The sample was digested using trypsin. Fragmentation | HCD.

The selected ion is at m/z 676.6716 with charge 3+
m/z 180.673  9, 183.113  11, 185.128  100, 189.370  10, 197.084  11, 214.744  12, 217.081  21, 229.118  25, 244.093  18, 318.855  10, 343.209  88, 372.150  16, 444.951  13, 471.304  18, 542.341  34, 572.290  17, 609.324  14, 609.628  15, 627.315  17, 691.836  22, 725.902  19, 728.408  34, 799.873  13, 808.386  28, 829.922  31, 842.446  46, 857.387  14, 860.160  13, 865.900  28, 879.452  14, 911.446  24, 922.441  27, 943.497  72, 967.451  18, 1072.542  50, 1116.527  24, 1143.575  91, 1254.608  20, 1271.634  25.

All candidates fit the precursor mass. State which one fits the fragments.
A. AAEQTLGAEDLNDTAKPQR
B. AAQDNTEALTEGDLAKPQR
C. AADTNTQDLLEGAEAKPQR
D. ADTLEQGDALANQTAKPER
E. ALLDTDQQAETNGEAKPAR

Answer: E (ALLDTDQQAETNGEAKPAR).

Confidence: very strong
Ion assignments: b2 (185.128) | internal DT (217.081) | internal LD (229.118) | internal DQ (244.093) | y3 (343.209) | internal DQQ (372.150) | y4 (471.304) | y5 (542.341) | y11²⁺ (572.290) | y12-H2O²⁺ (627.315) | y13-NH3²⁺ (691.836) | y7 (728.408) | y15-NH3²⁺ (799.873) | y15²⁺ (808.386) | y8 (842.446) | y16-NH3²⁺ (857.387) | y16²⁺ (865.900) | y17²⁺ (922.441) | y9 (943.497) | y10 (1072.542) | y11 (1143.575) | y12-NH3 (1254.608) | y12 (1271.634)